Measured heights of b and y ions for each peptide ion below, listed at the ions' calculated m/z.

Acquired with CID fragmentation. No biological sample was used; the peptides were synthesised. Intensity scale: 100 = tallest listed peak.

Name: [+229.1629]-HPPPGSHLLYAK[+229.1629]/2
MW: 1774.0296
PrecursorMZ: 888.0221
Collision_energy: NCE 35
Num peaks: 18
367.2291 19 b1+
376.2757 3 y1+
447.3128 3 y2+
464.2819 1 b2+
607.8584 8 y9++
610.3762 5 y3+
656.3848 10 y10++
704.9111 100 y11++
723.4603 5 y4+
802.4409 1 b6+
836.5443 3 y5+
973.6032 2 y6+
1165.6680 1 b9+
1214.7095 6 y9+
1311.7622 6 y10+
1328.7313 2 b10+
1399.7684 1 b11+
1408.8149 49 y11+

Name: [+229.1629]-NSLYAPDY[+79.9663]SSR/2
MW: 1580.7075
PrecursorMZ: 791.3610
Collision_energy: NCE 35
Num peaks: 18
262.1510 2 y2+
344.2131 20 b1+
349.1830 3 y3+
431.2452 29 b2+
544.3292 51 b3+
576.2421 5 y9++
592.2126 97 y4+
707.2396 100 y5+
778.4297 76 b5+
804.2924 69 y6+
875.3295 78 y7+
990.5094 83 b7+
1038.3928 52 y8+
1151.4769 20 y9+
1233.5391 4 b8+
1238.5089 19 y10+
1320.5710 3 b9+
1407.6031 7 b10+

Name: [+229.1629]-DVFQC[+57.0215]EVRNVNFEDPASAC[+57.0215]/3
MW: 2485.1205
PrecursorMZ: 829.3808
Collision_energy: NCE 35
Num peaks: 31
250.0856 2 y2+
337.1176 3 y3+
345.1971 13 b1+
444.2656 2 b2+
505.2075 19 y5+
620.2344 19 y6+
632.3213 17 b8++
689.3428 9 b9++
690.3041 4 y12++
719.3926 6 b4+
738.8770 47 b10++
739.8383 63 y13++
749.2770 10 y7+
795.8984 49 b11++
804.3596 12 y14++
869.4326 32 b12++
879.4232 2 b5+
884.3749 4 y15++
896.3455 10 y8+
933.9539 69 b13++
948.4042 2 y16++
991.4674 100 b14++
1008.4658 2 b6+
1010.3884 15 y9+
1021.9384 3 y17++
1039.9938 5 b15++
1071.4725 2 y18++
1075.5123 40 b16++
1107.5342 1 b7+
1119.0283 40 b17++
1154.5469 64 b18++

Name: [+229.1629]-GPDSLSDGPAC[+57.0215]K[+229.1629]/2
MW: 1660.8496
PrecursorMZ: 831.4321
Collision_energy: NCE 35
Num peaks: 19
287.1917 2 b1+
376.2757 4 y1+
499.2714 39 b3+
536.3064 7 y2+
586.3034 6 b4+
607.3435 2 y3+
699.3875 6 b5+
704.3962 7 y4+
761.4177 100 y5+
786.4195 4 b6+
876.4446 5 y6+
901.4465 80 b7+
958.4679 4 b8+
963.4767 10 y7+
1076.5608 3 y8+
1126.5577 3 b10+
1163.5928 38 y9+
1286.5884 3 b11+
1375.6725 3 y11+

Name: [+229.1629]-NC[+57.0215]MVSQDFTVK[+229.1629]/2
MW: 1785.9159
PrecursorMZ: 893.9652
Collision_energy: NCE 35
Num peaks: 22
344.2131 10 b1+
376.2757 57 y1+
475.3441 14 y2+
504.2438 20 b2+
527.2925 10 y7++
576.3918 22 y3+
635.2842 34 b3+
722.3623 5 y10++
723.4603 100 y4+
734.3527 40 b4+
821.3847 46 b5+
838.4872 28 y5+
949.4433 16 b6+
966.5458 29 y6+
1053.5778 54 y7+
1064.4702 88 b7+
1152.6462 15 y8+
1211.5387 11 b8+
1283.6866 12 y9+
1312.5863 12 b9+
1411.6548 26 b10+
1443.7173 7 y10+

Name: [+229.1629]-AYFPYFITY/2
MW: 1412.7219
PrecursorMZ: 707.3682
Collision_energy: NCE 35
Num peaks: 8
283.1288 45 y2+
396.2129 7 y3+
543.2813 7 y4+
611.3391 17 b3+
803.3974 14 y6+
871.4551 31 b5+
1018.5236 52 b6+
1131.6077 100 b7+

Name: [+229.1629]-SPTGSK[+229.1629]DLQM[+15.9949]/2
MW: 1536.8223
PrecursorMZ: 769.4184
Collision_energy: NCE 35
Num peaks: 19
294.1118 1 y2+
317.2022 16 b1+
407.1959 2 y3+
414.2550 1 b2+
508.8107 7 b6++
515.3027 3 b3+
566.3242 82 b7++
572.3242 3 b4+
611.3210 13 y9++
622.8661 18 b8++
659.3562 3 b5+
686.8954 100 b9++
879.4807 2 y5+
966.5128 2 y6+
1016.6141 2 b6+
1023.5342 3 y7+
1131.6410 6 b7+
1221.6346 16 y9+
1244.7251 5 b8+

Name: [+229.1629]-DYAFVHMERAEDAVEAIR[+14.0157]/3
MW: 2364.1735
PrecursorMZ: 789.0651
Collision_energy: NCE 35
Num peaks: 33
345.1971 6 b1+
373.2558 6 y3+
481.7503 7 b6++
502.2984 1 y4+
508.2605 3 b2+
547.2706 2 b7++
572.3094 8 y10++
579.2976 6 b3+
601.3668 1 y5+
611.7919 4 b8++
636.8307 3 y11++
672.4039 46 y6+
689.8424 13 b9++
702.3510 3 y12++
725.3610 3 b10++
726.3660 12 b4+
770.8805 13 y13++
820.4147 3 y14++
825.4344 16 b5+
847.3958 100 b12++
882.9143 15 b13++
893.9489 5 y15++
916.4734 4 y8+
929.4674 6 y16++
932.4485 13 b14++
962.4933 5 b6+
987.5106 11 y9+
996.9698 35 b15++
1010.9991 21 y17++
1032.4883 33 b16++
1089.0304 8 b17++
1093.5338 2 b7+
1222.5764 5 b8+

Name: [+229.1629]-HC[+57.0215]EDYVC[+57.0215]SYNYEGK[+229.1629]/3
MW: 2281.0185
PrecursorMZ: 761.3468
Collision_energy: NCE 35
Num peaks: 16
376.2757 18 y1+
433.2972 55 y2+
467.7000 18 b5++
517.2342 18 b6++
562.3398 55 y3+
597.2495 27 b7++
625.2897 9 y8++
640.7655 9 b8++
725.4031 64 y4+
779.3186 55 b10++
839.4460 27 y5+
860.8503 100 b11++
925.3716 73 b12++
934.3926 9 b5+
953.8823 9 b13++
1033.4611 36 b6+

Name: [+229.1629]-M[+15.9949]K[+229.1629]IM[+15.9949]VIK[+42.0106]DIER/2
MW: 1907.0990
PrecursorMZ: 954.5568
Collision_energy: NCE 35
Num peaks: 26
304.1616 2 y2+
377.2056 6 b1+
417.2456 94 y3+
532.2725 11 y4+
547.3293 3 b5++
587.8287 6 y9++
603.8713 1 b6++
688.9241 3 b7++
702.3781 11 y5+
734.4635 22 b2+
746.4376 9 b8++
766.4576 18 y10++
802.9796 4 b9++
815.4622 13 y6+
847.5475 16 b3+
867.5009 16 b10++
914.5306 100 y7+
1061.5659 12 y8+
1093.6514 5 b5+
1174.6500 8 y9+
1206.7355 12 b6+
1376.8409 5 b7+
1491.8679 42 b8+
1531.9080 7 y10+
1604.9520 4 b9+
1733.9946 22 b10+